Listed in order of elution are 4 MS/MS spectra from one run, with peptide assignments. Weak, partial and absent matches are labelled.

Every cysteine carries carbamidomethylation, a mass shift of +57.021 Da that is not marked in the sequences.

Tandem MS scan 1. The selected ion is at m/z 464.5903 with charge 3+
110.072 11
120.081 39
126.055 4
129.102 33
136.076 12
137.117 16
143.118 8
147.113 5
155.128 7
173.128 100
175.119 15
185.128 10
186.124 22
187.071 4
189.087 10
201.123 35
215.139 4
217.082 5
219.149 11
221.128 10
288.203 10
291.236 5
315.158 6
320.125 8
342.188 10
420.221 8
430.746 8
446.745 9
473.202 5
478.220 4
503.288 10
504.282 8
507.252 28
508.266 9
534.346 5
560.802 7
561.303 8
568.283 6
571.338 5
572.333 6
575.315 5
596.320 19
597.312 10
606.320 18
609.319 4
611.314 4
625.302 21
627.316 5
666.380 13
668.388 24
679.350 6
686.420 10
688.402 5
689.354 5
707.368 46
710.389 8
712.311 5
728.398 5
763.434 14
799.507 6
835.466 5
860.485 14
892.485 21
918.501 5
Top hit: SLADIGKTVSSASR
Probability correct: 99%
Next best: none
Molecular formula: C57H102N18O22
Share of listed intensity explained: 46%
Residues whose order the peaks leave open: S1-L2, S11-S13
Peak labels: 175.119 = y1; 420.221 = y4; 507.252 = y5; 606.320 = y6; 707.368 = y7; 835.466 = y8; 892.485 = y9; 446.745 = y9^2+; 503.288 = y10^2+; 560.802 = y11^2+; 596.320 = y12^2+; 201.123 = b2; 609.319 = b13^2+; 689.354 = y7-18; 173.128 = a2; 185.128 = internal-LA; 186.124 = internal-GK; 187.071 = internal-AD; 561.303 = y11^2+ 13C

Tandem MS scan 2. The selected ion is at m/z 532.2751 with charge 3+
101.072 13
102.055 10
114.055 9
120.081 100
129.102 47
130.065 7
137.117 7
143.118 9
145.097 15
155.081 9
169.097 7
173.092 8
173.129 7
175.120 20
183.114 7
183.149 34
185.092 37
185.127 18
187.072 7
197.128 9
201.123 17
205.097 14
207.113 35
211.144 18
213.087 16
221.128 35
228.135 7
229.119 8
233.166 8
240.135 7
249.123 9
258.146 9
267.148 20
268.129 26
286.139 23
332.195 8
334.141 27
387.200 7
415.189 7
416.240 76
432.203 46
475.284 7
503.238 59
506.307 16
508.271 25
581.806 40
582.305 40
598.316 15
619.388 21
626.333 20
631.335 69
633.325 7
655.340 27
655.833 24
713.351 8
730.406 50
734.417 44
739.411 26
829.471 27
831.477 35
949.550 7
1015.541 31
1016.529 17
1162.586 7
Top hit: (+42.01)-AATFFGEVVKAPCR
Probability correct: 99%
Next best: none
Molecular formula: C72H111N19O20S
Share of listed intensity explained: 56%
Residues whose order the peaks leave open: G6-E7, P12-C13
Peak labels: 175.120 = y1; 432.203 = y3; 503.238 = y4; 631.335 = y5; 730.406 = y6; 829.471 = y7; 1015.541 = y9; 508.271 = y9^2+; 581.806 = y10^2+; 655.340 = y11^2+; 114.055 = b1; 185.092 = b2; 286.139 = b3; 582.305 = b11^2+; 268.129 = b3-18; 258.146 = a3; 145.097 = internal-AT-28; 155.081 = internal-AT-18; 169.097 = internal-AP; 173.092 = internal-AT; 187.072 = internal-GE; 201.123 = internal-EV-28; 205.097 = internal-FG; 221.128 = internal-TF-28; 229.119 = internal-EV; 249.123 = internal-TF; 334.141 = internal-FGE; 102.055 = immonium E; 120.081 = immonium F

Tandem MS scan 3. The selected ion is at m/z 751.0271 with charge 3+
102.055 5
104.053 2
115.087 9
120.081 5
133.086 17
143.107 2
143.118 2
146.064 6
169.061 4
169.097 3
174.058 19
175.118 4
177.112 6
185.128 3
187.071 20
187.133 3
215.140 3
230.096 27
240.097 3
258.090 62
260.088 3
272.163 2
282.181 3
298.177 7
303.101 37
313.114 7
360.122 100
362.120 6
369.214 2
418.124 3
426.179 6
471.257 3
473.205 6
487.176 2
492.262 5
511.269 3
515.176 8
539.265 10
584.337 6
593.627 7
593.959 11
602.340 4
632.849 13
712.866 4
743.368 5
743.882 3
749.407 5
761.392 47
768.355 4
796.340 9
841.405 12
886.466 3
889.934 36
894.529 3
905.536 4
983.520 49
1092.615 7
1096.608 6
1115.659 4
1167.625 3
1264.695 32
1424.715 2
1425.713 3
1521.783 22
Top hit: (+42.01)-MEGLPCPCPALPHFWQLR
Probability correct: 99%
Next best: none
Molecular formula: C102H151N27O25S3
Share of listed intensity explained: 80%
Residues whose order the peaks leave open: P9-A10, W15-L17
Peak labels: 175.118 = y1; 602.340 = y4; 749.407 = y5; 886.466 = y6; 983.520 = y7; 492.262 = y7^2+; 1096.608 = y8; 1264.695 = y10; 632.849 = y10^2+; 1424.715 = y11; 712.866 = y11^2+; 1521.783 = y12; 761.392 = y12^2+; 841.405 = y13^2+; 889.934 = y14^2+; 174.058 = b1; 303.101 = b2; 360.122 = b3; 473.205 = b4; 146.064 = a1; 169.061 = internal-EG-18; 169.097 = internal-PA; 185.128 = internal-AL; 187.071 = internal-EG; 230.096 = internal-PC-28; 258.090 = internal-PC; 282.181 = internal-PAL; 418.124 = internal-CPC; 426.179 = internal-PCPA; 515.176 = internal-PCPC; 539.265 = internal-PCPAL; 102.055 = immonium E; 104.053 = immonium M; 120.081 = immonium F; 1425.713 = y11 13C

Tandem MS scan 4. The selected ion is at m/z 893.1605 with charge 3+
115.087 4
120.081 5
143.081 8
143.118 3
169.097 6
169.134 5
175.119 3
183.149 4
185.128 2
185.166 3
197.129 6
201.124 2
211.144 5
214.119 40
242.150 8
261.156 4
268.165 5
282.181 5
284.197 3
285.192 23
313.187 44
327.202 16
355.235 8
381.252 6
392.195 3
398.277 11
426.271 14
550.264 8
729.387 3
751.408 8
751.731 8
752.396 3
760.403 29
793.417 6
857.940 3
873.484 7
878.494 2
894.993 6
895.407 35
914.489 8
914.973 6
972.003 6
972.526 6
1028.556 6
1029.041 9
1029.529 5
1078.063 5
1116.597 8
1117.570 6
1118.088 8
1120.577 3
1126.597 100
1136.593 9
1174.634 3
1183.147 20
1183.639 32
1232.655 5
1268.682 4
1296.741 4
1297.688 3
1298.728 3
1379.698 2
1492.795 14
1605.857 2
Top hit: AAAVLPVLDLAQRQN(+0.98)GWLPISAMNK
Probability correct: 80%
Next best: AAAVLPVLDLAQRQ(+0.98)NGWLPISAMNK, 10%; AAAVLPVLDLAQ(+0.98)RQNGWLPISAMNK, 10%
Peak labels for the first candidate: 261.156 = y2; 392.195 = y3; 550.264 = y5; 760.403 = y7; 873.484 = y8; 1116.597 = y10; 857.940 = y15^2+; 914.489 = y16^2+; 972.003 = y17^2+; 1028.556 = y18^2+; 1078.063 = y19^2+; 1126.597 = y20^2+; 1183.147 = y21^2+; 1232.655 = y22^2+; 143.081 = b2; 214.119 = b3; 313.187 = b4; 426.271 = b5; 1118.088 = y20-17^2+; 1174.634 = y21-17^2+; 115.087 = a2; 285.192 = a4; 398.277 = a5; 169.134 = internal-PV-28; 183.149 = internal-LP-28; 185.128 = internal-LA; 197.129 = internal-PV; 201.124 = internal-IS; 211.144 = internal-LP; 242.150 = internal-AAV; 284.197 = internal-AVL; 355.235 = internal-AAVL; 381.252 = internal-AVLP; 1183.639 = y21^2+ 13C

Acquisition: Sample from Homo sapiens. Experimental condition: material: prostate tissue, FFPE radical prostatectomy; extract: whole cell protein extract, FASP digest; method: super-SILAC spike-in, SAX fractionation, Q Exactive. The peptides come from proteins digested with trypsin. The technique used to fragment the peptides was HCD.